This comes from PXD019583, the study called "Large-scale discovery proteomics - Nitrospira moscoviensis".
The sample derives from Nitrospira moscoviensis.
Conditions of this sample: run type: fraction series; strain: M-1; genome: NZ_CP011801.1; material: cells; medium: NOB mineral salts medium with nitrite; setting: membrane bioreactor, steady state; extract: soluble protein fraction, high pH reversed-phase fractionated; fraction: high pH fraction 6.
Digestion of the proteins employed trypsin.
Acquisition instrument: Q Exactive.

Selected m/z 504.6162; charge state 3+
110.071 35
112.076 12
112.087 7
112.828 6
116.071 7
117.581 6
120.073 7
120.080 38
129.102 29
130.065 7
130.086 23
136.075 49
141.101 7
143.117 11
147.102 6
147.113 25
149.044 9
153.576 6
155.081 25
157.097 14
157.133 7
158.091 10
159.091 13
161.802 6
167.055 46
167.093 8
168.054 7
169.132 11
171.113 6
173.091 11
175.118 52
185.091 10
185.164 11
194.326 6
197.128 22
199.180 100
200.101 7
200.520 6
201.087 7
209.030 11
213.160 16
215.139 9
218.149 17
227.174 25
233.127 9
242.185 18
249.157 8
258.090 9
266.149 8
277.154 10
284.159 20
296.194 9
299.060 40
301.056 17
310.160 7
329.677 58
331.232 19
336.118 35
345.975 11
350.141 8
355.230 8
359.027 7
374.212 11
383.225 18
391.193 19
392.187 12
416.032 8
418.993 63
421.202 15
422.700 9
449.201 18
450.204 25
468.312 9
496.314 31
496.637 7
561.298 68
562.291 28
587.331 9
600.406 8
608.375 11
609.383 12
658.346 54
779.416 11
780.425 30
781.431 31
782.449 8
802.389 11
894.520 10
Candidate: SPVVLLTGSPGLSER
Match confidence: 0.99
Lower-ranked matches: -
Precursor mass error: -5.8 ppm | Explained intensity: 25% | From protein: Pyruvate decarboxylase (cfp, A0A0K2GF34) | Neutral mass: 1510.827 Da | Residues the ladder does not order: S1-P2, L6-S9, G11-L12, S13-E14
Peak annotations:
175.12  y1
391.19  y3
561.30  y5
658.35  y6
329.68  y6^2
185.09  b2
284.16  b3
383.23  b4
496.31  b5
158.09  y1-17
266.15  b3-18
157.10  a2
355.23  a4
468.31  a5
296.19  PVV internal
112.09  immonium R-17